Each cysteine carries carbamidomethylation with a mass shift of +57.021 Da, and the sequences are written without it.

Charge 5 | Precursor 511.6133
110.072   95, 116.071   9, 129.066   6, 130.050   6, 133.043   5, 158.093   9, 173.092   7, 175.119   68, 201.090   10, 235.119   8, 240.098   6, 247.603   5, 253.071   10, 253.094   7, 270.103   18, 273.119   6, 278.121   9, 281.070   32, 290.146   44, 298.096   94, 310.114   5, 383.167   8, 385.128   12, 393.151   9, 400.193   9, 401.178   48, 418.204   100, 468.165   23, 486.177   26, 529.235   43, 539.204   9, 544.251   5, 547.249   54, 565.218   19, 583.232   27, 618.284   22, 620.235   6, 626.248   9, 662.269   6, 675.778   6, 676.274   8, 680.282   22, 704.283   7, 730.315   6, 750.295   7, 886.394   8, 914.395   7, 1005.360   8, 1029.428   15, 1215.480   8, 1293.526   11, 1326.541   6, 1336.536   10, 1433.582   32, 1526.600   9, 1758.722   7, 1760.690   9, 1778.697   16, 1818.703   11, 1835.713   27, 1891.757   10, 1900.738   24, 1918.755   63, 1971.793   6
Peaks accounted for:
  175.119 y1 +R
  290.146 y2 +D
  418.204 y3 +Q
  547.249 y4 +E
  618.284 y5 +A
  298.096 b2 +CH
  385.128 b3 +S
  486.177 b4 +T
  583.232 b5 +P
  680.282 b6 +P
  914.395 b8 +PH
  1029.428 b9 +D
  1215.480 b11 +AD
  1526.600 b14 +SSH
  1778.697 b16 +HN[+0.9840]
  1835.713 b17 +G
  158.093 y1-NH3
  273.119 y2-NH3
  400.193 y3-H2O
  401.178 y3-NH3
  201.090 y3-NH3^2
  529.235 y4-H2O
  468.165 b4-H2O
  565.218 b5-H2O
  662.269 b6-H2O
  1760.690 b16-H2O
  1818.703 b17-NH3
  1918.755 b18-H2O
  133.043 a1
  270.103 a2
  886.394 a8
  173.092 int(TA)
  235.119 int(PH)
  253.094 int(HD)
  310.114 int(HN[+0.9840]G)
  544.251 int(PPPHD)
  110.072 imm(H)
Call: CHSTPPPHDADSSHHN[+0.9840]GTAEQDR
Reliability: 80%
Not ruled out: something else (20%)

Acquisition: The study covers Spodoptera frugiperda and Trichoplusia ni. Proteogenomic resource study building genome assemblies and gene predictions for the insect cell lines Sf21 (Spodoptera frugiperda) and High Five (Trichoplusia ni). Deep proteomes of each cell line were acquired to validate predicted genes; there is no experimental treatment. Conditions of this sample: strain: Sf21; material: cells; extract: tryptic peptides, high pH reversed-phase prefractionated; method: MaxQuant Andromeda peak list, HCD FTMS. Enzyme: trypsin. The software merged each recognised isotope cluster into one peak at charge 1.